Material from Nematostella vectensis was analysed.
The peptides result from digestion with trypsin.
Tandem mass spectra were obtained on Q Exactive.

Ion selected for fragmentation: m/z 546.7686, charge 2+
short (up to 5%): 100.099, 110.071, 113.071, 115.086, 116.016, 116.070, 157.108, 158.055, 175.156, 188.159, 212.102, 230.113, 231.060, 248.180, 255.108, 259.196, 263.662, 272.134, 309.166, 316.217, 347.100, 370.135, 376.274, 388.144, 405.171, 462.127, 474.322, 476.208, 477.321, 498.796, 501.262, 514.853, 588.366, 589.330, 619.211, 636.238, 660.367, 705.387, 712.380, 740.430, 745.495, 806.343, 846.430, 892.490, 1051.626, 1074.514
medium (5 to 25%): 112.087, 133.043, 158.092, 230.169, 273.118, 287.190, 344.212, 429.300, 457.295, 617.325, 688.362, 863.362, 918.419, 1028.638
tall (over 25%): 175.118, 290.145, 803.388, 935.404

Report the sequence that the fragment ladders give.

Neutral precursor mass: 1091.523 Da, from m/z 546.7686 at charge 2+.

y series, C-terminal residue first, counted from water plus a proton (19.018):
y1 175.118: +156.100 = R
y2 290.145: +115.027 = D
y3 405.171: +115.026 = D
y4 476.208: +71.037 = A
y5 636.238: +160.030 = C(+57.02)
y7 806.343: +170.105 = possibly A + V, or G + L/I
Beyond the last y ion, up to the whole peptide (MH+): 286.19 = G with the terminal +229.16

b ladder as read from the N-terminus, with a proton (1.007) as the base:
b1 287.190: +286.183 = G with the terminal +229.16
b2 344.212: +57.022 = G
b3 457.295: +113.083 = L/I
b4 617.325: +160.030 = C(+57.02)
b5 688.362: +71.037 = A
b6 803.388: +115.026 = D
b7 918.419: +115.031 = D
Last b -> MH+ - H2O (whole peptide): 156.10 = R

The spectrum matches [TMT6plex]-GGIC[Carbamidomethyl]ADDR, whose calculated mass is 1091.523 Da. The masses do not tell L from I, so that choice is not read from the ladders.

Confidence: firm
Ions assigned: 175.118 -> y1, 290.145 -> y2, 405.171 -> y3, 476.208 -> y4, 636.238 -> y5, 806.343 -> y7, 287.190 -> b1, 344.212 -> b2, 457.295 -> b3, 617.325 -> b4, 688.362 -> b5, 803.388 -> b6, 918.419 -> b7, 157.108 -> y1-H2O, 158.092 -> y1-NH3, 272.134 -> y2-H2O, 273.118 -> y2-NH3, 388.144 -> y3-NH3, 619.211 -> y5-NH3, 259.196 -> a1, 316.217 -> a2, 429.300 -> a3, 589.330 -> a4, 660.367 -> a5, 231.060 -> DD internal, 347.100 -> C[Carbamidomethyl]AD internal, 462.127 -> C[Carbamidomethyl]ADD internal, 112.087 -> R-NH3 immonium, 133.043 -> C(cam) immonium, 230.169 -> intact tag